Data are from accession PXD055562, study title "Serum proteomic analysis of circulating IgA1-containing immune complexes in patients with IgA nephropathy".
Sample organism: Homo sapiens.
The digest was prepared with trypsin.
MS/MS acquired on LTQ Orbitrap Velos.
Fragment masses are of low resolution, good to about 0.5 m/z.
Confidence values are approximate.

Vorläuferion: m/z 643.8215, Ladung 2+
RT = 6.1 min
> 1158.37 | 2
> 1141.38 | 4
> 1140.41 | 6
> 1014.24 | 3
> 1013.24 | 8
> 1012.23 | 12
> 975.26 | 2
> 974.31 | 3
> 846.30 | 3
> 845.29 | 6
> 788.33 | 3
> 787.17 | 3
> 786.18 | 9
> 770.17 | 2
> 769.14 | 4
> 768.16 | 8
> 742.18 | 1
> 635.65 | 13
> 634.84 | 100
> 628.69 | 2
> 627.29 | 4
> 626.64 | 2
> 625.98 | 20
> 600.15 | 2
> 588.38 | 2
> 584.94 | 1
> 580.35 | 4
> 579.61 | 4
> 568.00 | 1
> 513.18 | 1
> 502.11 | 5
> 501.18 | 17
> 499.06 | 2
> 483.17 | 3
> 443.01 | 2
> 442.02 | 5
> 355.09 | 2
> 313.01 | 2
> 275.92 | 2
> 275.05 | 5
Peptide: KEYM(ox)DSLEKK (fair)
Observed mass: 1285.628 Da
Peak assignments: y2 at 275.05; y9²⁺ at 579.61; prec-H2O²⁺ at 634.84; b8 at 1012.23; b8+i at 1013.24